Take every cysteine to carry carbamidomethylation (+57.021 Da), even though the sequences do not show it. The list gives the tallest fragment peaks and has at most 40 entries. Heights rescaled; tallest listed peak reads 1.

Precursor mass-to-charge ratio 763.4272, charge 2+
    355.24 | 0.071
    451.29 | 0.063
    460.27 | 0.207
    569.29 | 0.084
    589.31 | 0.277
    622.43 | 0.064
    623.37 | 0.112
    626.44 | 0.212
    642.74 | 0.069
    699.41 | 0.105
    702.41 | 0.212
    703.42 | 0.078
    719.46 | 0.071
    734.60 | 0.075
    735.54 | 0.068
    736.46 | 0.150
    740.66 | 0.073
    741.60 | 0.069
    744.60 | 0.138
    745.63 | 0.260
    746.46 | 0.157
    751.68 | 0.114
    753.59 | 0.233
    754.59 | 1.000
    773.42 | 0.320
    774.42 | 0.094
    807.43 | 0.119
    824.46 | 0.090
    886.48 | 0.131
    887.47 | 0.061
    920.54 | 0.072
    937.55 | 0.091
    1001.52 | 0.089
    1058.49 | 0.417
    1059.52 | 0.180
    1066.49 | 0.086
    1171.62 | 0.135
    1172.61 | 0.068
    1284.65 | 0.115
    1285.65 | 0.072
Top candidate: QILLGDIAIEGQQK (confidence 99%)
PTMs: none; Calculated mass: 1524.8512 Da; Mass error: -7.4 ppm; Explained intensity: 75%; Backbone bonds with an ion: 10 of 13; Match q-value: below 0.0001; Neutral mass: 1524.840 Da; Order not fixed by the main ion series: G11-K14
Peak labels: b(3) at 355.24, b(4)-NH3 at 451.29, y(4) at 460.27, y(5) at 589.31, b(6)-H2O at 622.43, b(6)-NH3 at 623.37, y(12)^2 at 642.74, y(13)^2 at 699.41, y(6) at 702.41, y(6) 13C at 703.42, b(7)-NH3 at 736.46, prec-H2O^2 at 754.59, y(7) at 773.42, y(7) 13C at 774.42, b(8)-NH3 at 807.43, b(8) at 824.46, y(8) at 886.48, y(8) 13C at 887.47, b(9)-NH3 at 920.54, b(9) at 937.55, y(9) at 1001.52, y(10) at 1058.49, y(10) 13C at 1059.52, b(10) at 1066.49, y(11) at 1171.62, y(11) 13C at 1172.61, y(12) at 1284.65, y(12) 13C at 1285.65

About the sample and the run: Proteins were digested with trypsin. Mass spectrometer used: LTQ Orbitrap Velos. The fragment scans are low resolution (about ±0.5 m/z).